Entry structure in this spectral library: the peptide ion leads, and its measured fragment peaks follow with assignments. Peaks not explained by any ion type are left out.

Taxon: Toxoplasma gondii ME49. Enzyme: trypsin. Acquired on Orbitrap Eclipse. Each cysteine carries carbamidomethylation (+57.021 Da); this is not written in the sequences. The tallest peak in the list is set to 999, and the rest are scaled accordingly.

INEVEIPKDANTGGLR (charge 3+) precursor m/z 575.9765
(102.054,18) E immonium
(175.118,67) y1
(200.138,37) a2
(201.123,78) int. EV-CO
(211.108,122) b2-NH3
(211.144,18) int. IP
(215.139,64) int. EI-CO
(216.098,48) int. NT
(226.082,34) int. NE-H2O
(226.155,88) int. PK
(228.134,173) b2
(229.118,123) int. EV
(243.135,21) int. EI
(244.093,124) int. NE
(340.150,83) b3-NH3
(341.184,21) int. PKD
(343.161,114) int. NEV
(357.177,116) b3
(358.161,102) int. EVE
(402.245,51) y4
(412.222,24) int. PKDA
(466.252,88) y9²⁺
(472.204,140) int. NEVE
(503.294,47) y5
(506.266,57) y10-NH3²⁺
(514.778,675) y10²⁺
(571.319,122) y11²⁺
(585.287,27) b5
(617.335,46) y6
(626.836,97) y12-H2O²⁺
(635.844,83) y12²⁺
(685.375,136) y13²⁺
(688.374,180) y7
(740.893,45) y14-H2O²⁺
(749.898,119) y14²⁺
(798.406,52) y15-NH3²⁺
(803.401,297) y8
(806.918,174) y15²⁺
(931.494,105) y9
(1011.521,51) y10-NH3
(1028.548,999) y10
(1141.630,62) y11
(1270.677,89) y12
Match confidence: very high, 99%

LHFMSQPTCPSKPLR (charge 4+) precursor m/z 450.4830
(110.071,98) H immonium
(120.080,138) F immonium
(133.042,142) C(cam) immonium
(175.118,384) y1
(251.149,507) b2
(271.175,63) y2-NH3
(288.203,90) y2
(313.187,60) int. PSK
(349.220,150) y6²⁺
(368.230,68) y3-NH3
(385.255,356) y3
(398.218,673) b3
(420.720,83) y7-NH3²⁺
(429.237,162) y7²⁺
(479.759,130) y8²⁺
(513.349,97) y4
(528.287,322) y9²⁺
(529.262,113) b4
(583.802,121) y10-NH3²⁺
(598.279,139) b5-H2O
(600.382,117) y5
(616.294,69) b5
(697.435,999) y6
(857.468,325) y7
(958.513,205) y8
Match confidence: very high, 99%

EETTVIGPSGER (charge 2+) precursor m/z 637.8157
(102.055,24) a1
(175.119,59) y1
(185.092,58) int. PS
(231.098,74) a2
(241.083,53) b2-H2O
(259.093,78) b2
(342.131,60) b3-H2O
(443.177,157) b4-H2O
(542.249,88) b5-H2O
(545.269,185) y5
(560.255,28) b5
(602.290,903) y6
(698.345,29) y7-NH3
(715.373,999) y7
(814.441,231) y8
(915.489,183) y9
(1016.533,214) y10
Match confidence: very high, 99%

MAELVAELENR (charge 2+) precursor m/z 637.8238
(102.055,83) E immonium
(104.052,61) M immonium
(175.090,240) a2
(175.118,185) y1
(201.086,132) int. AE
(203.085,269) b2
(215.138,80) int. EL-CO
(243.134,59) int. EL
(289.162,145) y2
(314.171,112) int. AEL
(332.128,465) b3
(417.219,82) a4
(418.208,70) y3
(445.211,159) b4
(531.289,161) y4
(660.335,176) y5
(731.370,999) y6
(830.438,777) y7
(943.517,345) y8
(1072.566,323) y9
(1143.606,86) y10
Match confidence: very high, 99%

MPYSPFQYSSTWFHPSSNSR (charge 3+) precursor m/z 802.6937
(110.071,125) H immonium
(120.080,100) F immonium
(136.075,157) Y immonium
(157.096,29) int. SP-CO
(159.091,83) W immonium
(175.119,56) y1
(185.091,59) int. SP
(201.105,64) a2
(217.134,63) int. PF-CO
(229.101,100) b2
(233.128,112) int. PY-CO
(245.129,75) int. PF
(251.104,53) int. YS
(261.123,100) int. PY
(262.154,33) y2
(330.145,55) int. PYS-H2O
(348.155,137) int. PYS
(373.186,112) int. PFQ
(392.165,153) b3
(392.687,55) y7²⁺
(451.204,39) a4
(479.197,157) b4
(550.258,48) y5
(623.280,42) int. PFQYS
(647.311,999) y6
(778.350,87) y13²⁺
(784.370,266) y7
(833.874,52) y14-NH3²⁺
(834.359,72) b7-NH3
(842.385,87) y14²⁺
(915.919,61) y15²⁺
(916.425,90) y15²⁺ 13C
(931.438,175) y8
(964.444,282) y16²⁺
(964.942,363) y16²⁺ 13C
(1007.954,131) y17²⁺
(1008.460,183) y17²⁺ 13C
(1089.495,73) y18²⁺
(1117.515,128) y9
(1218.565,85) y10
(1305.606,77) y11
(1306.605,80) y11 13C
(1392.628,150) y12
(1555.693,100) y13
Match confidence: very high, 99%

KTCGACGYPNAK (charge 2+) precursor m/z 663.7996
(101.107,64) a1
(129.102,796) y1-H2O
(130.086,171) y1-NH3
(136.076,130) Y immonium
(147.112,223) y1
(212.103,107) int. PN
(218.150,137) y2
(332.194,110) y3
(412.218,229) y4-NH3
(429.247,999) y4
(649.334,168) y6
(654.800,315) parent-H2O²⁺
(735.301,128) b7
(809.362,235) y7
(870.364,200) a8
(880.354,170) b8-H2O
(898.357,680) b8
(937.421,435) y9
(1097.460,515) y10
(1180.497,156) b11
(1198.507,579) y11
Match confidence: very high, 99%